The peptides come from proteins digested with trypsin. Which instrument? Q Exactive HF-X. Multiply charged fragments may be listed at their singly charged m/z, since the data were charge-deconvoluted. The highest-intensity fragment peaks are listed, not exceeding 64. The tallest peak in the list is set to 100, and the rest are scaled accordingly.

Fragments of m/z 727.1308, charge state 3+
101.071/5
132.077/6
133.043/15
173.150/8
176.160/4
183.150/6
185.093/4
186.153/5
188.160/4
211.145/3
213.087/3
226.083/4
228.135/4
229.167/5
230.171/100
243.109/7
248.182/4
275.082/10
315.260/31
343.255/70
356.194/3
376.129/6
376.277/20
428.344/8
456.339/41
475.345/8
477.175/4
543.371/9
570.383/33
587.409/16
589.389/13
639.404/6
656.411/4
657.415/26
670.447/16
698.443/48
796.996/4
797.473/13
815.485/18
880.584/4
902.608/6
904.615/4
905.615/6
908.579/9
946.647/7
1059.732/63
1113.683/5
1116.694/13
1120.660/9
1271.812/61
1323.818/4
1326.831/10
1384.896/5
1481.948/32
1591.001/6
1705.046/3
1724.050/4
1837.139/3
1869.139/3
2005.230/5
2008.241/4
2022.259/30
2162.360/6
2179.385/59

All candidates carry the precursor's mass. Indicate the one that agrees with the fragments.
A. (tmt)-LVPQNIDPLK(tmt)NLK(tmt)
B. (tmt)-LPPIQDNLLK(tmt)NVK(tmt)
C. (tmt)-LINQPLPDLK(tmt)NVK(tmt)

It is C, (tmt)-LINQPLPDLK(tmt)NVK(tmt).

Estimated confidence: 0.99
Assigned peaks: 230.171 (tag ion) | 343.255 (b1) | 1059.732 (y5) | 1271.812 (y7) | 2179.385 (parent) | 698.443 (b4) | 456.339 (b2) | 570.383 (b3) | 1481.948 (y9) | 315.260 (a1) | 376.277 (y1) | 670.447 (a4) | 797.473 (internal-PDLK(tmt)N) | 589.389 (y3) | 908.579 (b6) | 1120.660 (b8) | 428.344 (a2) | 475.345 (y2) | 946.647 (y4) | 243.109 (internal-NQ) | 1591.001 (b10) | 183.150 (internal-PL-CO) | 1384.896 (y8) | 101.071 (imm(Q)) | 796.996 (y10-NH3++) | 185.093 (internal-PD-CO) | 1724.050 (y11) | 880.584 (a6) | 228.135 (internal-IN) | 1705.046 (b11) | 1837.139 (y12) | 356.194 (internal-INQ) | 211.145 (internal-PL) | 213.087 (internal-PD)